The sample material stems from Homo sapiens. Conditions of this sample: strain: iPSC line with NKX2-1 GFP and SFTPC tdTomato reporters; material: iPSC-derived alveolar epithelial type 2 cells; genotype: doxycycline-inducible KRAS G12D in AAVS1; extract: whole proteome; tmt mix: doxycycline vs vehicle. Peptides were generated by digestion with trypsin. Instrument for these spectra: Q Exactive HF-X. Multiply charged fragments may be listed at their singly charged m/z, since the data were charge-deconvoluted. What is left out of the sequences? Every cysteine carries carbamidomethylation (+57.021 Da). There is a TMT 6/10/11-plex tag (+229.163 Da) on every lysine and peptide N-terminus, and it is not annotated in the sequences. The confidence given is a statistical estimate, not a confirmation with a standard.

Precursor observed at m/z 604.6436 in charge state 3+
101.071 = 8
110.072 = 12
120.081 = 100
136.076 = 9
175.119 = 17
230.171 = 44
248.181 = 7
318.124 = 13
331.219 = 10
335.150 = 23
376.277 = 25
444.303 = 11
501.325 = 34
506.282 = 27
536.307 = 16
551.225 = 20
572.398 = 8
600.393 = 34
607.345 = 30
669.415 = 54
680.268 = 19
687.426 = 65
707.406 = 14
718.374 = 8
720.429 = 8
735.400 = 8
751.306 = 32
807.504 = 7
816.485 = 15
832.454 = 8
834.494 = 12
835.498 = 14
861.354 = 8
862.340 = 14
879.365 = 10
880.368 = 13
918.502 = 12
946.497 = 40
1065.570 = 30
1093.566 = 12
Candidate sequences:
1. TLGVSFVQAESECR | 99%
Modified residues: only the fixed ones; Monoisotopic mass: 1810.9086 Da; Mass error: +0.2 ppm; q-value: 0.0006; Protein match: Coiled-coil domain-containing protein 22 (CCDC22, O60826); Residues: 357-370; Taxon: Homo sapiens; Order not fixed by the main ion series: S11-E12
Identified fragments: y1 175.119; y2 335.150; y4 551.225; y5 680.268; y6 751.306; y7 879.365; b1 331.219; b2 444.303; b3 501.325; b4 600.393; b5 687.426; b6 834.494; y2-NH3 318.124; y7-H2O 861.354; y7-NH3 862.340; b5-H2O 669.415; b6-H2O 816.485; a4 572.398; Q immonium 101.071; F immonium 120.081; whole tag 230.171